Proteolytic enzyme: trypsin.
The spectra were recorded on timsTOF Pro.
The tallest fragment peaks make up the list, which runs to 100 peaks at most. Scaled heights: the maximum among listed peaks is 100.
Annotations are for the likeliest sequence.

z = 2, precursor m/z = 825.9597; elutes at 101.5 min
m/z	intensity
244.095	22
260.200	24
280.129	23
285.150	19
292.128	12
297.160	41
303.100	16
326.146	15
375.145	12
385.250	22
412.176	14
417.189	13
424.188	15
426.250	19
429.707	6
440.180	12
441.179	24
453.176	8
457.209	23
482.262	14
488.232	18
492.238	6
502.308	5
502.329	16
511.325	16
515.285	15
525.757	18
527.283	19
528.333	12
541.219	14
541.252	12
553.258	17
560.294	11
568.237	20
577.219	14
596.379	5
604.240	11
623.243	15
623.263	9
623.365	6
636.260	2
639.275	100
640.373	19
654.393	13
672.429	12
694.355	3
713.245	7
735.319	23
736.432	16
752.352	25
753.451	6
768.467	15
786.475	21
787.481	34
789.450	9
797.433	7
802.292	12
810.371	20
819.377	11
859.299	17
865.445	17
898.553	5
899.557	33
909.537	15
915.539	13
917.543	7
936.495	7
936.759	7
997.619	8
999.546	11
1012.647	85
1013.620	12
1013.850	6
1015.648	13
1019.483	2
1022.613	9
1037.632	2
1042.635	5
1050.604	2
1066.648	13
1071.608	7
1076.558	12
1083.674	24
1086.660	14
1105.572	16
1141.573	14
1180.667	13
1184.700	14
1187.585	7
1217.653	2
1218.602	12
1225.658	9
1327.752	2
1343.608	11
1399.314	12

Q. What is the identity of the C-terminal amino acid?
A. Lysine (K).

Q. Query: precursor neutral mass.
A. 1649.905 Da, calculated as (m/z − 1.00728) × 2.

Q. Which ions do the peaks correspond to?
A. 260.200 [y2 +LK], 502.329 [y4 +EL], 672.429 [y6 +GL], 786.475 [y7 +N], 899.557 [y8 +L], 1012.647 [y9 +L], 1083.674 [y10 +A], 440.180 [b4], 568.237 [b5 +Q], 639.275 [b6 +A], 752.352 [b7 +L], 865.445 [b8 +L], 768.467 [y7-H2O], 1066.648 [y10-NH3], 735.319 [b7-NH3], 1019.483 [b10-NH3], 297.160 [a3]

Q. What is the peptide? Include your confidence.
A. [Gln->pyro-Glu]-QNVDQALLNGLELLK 0.99

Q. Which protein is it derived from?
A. Dystonin (DST, Q03001), residues 5665 to 5679.

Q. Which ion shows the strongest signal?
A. The m/z 639.275 peak is b6, meaning the first 6 residues (QNVDQA), charge 1+.

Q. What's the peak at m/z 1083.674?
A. m/z 1083.674 is y10: the last 10 residues (ALLNGLELLK), charge 1+.